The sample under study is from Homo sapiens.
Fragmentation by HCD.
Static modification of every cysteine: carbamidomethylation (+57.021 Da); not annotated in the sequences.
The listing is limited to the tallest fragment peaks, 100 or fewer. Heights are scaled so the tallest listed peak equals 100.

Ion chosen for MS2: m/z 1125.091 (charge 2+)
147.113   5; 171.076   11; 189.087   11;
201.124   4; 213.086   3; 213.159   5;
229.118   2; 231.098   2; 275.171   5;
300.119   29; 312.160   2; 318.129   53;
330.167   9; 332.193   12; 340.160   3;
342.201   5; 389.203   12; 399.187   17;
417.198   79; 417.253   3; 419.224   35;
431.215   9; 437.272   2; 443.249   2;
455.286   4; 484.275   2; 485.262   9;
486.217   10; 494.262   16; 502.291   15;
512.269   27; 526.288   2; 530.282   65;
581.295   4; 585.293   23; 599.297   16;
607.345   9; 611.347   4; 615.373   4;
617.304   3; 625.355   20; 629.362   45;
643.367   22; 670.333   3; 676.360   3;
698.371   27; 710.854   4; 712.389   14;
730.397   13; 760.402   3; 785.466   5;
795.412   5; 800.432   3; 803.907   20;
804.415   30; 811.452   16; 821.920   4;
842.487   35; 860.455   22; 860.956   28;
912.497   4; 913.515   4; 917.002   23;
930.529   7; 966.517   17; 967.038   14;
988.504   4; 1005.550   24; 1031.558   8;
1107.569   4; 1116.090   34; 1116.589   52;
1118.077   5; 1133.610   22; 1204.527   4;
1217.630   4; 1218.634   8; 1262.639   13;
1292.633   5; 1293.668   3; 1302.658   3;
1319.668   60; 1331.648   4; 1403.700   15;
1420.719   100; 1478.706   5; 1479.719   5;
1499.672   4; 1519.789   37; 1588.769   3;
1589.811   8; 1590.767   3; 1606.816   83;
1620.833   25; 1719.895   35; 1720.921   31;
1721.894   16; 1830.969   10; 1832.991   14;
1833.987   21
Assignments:
y1	147.113
y2	275.171
y3	332.193
y4	419.224
y6	629.362
y7	785.466
y8	842.487
y9	1005.550
y10	1133.610
y11	1262.639
y12	1319.668
y13	1420.719
y13^2	710.854
y14	1519.789
y14^2	760.402
y15	1606.816
y15^2	803.907
y16	1719.895
y16^2	860.455
y17	1832.991
y17^2	917.002
b2	189.087
b3	318.129
b4	417.198
b5	530.282
b6	643.367
b7	730.397
b11	1116.589
b15	1620.833
b17	1830.969
y6-H2O	611.347
y12-NH3	1302.658
y13-NH3	1403.700
y15-NH3	1589.811
y15-NH3^2	795.412
b2-H2O	171.076
b3-H2O	300.119
b4-H2O	399.187
b5-H2O	512.269
b6-H2O	625.355
b7-H2O	712.389
b8-H2O	811.452
b9-H2O	912.497
a4	389.203
a5	502.291
a6	615.373
precursor-H2O^2	1116.090
internal-LS	201.124
internal-TE-H2O	213.086
internal-VL	213.159
internal-EV	229.118
internal-TE	231.098
internal-TEV	330.167
internal-EVL	342.201
internal-TEVL	443.249
internal-EVLL	455.286
y15^2 13C	804.415
y16^2 13C	860.956
y17 13C	1833.987
Ranked matches:
1. STEVLLSVTGEQYGRPISGQK, 99%
Mods: none
Calculated monoisotopic mass: 2248.1699 Da
Bonds covered: 18 of 20
Protein: Stromal cell-derived factor 2 (SDF2, Q99470)
Position in protein: 154-174
Species: Homo sapiens
Residues whose order the peaks leave open: S1-T2, P16-I17